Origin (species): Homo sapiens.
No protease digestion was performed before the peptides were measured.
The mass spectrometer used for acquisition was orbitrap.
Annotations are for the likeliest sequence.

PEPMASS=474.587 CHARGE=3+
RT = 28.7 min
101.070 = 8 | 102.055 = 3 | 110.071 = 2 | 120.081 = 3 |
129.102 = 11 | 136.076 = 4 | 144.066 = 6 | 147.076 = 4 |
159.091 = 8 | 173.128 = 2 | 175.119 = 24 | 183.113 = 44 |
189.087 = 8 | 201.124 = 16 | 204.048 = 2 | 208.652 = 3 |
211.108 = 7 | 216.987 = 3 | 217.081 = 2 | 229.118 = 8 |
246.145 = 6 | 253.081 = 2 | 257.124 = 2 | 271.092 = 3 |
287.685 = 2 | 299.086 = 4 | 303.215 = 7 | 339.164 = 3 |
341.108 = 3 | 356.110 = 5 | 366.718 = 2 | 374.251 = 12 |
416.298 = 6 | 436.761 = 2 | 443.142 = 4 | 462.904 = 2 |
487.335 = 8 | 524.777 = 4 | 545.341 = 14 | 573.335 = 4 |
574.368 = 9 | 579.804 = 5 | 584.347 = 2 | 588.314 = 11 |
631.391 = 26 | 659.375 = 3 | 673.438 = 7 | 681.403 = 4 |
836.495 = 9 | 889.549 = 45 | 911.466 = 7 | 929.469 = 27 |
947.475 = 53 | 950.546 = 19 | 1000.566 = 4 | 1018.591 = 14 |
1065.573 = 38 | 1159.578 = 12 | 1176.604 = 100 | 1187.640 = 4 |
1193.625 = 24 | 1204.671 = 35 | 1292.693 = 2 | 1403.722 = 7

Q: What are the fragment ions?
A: 175.119 y1; 303.215 y2; 416.298 y3; 208.652 y3++; 545.341 y4; 673.438 y5; 836.495 y6; 950.546 y7; 1065.573 y8; 1193.625 y9; 1292.693 y10; 229.118 b2; 524.777 y8-NH3++; 1176.604 y9-NH3; 588.314 y9-H2O++; 211.108 b2-H2O; 339.164 b3-H2O; 102.055 a1; 201.124 a2; 101.070 imm Q; 136.076 imm Y

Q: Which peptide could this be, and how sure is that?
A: EVQDNYKELKR - high

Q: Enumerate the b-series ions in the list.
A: b2.